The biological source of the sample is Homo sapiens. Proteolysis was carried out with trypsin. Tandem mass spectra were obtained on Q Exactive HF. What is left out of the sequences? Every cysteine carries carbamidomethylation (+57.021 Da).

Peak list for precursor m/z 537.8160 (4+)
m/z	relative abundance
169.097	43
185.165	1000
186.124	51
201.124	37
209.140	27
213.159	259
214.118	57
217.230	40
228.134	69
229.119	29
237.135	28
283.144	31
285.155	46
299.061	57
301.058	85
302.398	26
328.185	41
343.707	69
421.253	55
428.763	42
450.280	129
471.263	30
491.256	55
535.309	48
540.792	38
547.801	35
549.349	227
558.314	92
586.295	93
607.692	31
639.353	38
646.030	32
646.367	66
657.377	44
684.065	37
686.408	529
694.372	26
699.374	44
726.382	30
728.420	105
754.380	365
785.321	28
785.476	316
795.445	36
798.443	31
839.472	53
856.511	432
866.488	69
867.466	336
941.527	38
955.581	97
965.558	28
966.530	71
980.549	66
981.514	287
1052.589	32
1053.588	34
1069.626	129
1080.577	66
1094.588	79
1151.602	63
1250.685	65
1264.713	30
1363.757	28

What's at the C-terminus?
Lysine (K).

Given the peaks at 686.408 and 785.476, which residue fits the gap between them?
The residue mass of valine (V) is 99.068, which matches the gap of 99.068.

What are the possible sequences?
{"VLDAVRGSPAINVAVHVFRK": "99%"}

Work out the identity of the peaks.
169.097 → internal-PA
185.165 → a(2)
186.124 → internal-NV-CO
201.124 → internal-LD-CO
209.140 → internal-VH-CO
213.159 → b(2)
214.118 → internal-NV
228.134 → internal-IN
229.119 → internal-LD
237.135 → internal-VH
285.155 → internal-NVA
328.185 → b(3)
343.707 → y(5)(2+)
428.763 → y(7)(2+)
450.280 → y(3)
549.349 → y(4)
607.692 → y(17)(3+)
646.030 → y(18)(3+)
646.367 → y(18)(3+) iso1
686.408 → y(5)
785.476 → y(6)
798.443 → b(8)
856.511 → y(7)
955.581 → y(8)
966.530 → b(10)
1052.589 → y(9)-NH3
1053.588 → y(9)-NH3 iso1
1069.626 → y(9)
1363.757 → b(14)

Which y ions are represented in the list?
y3, y4, y5, y6, y7, y8, y9, y17 and y18.

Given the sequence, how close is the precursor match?
The mass error is +1.0 ppm, as the calculated m/z is 537.8155.

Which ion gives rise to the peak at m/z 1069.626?
Peak m/z 1069.626 -> y(9): the last 9 residues (NVAVHVFRK), charge 1+.

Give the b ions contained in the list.
b2, b3, b8, b10 and b14.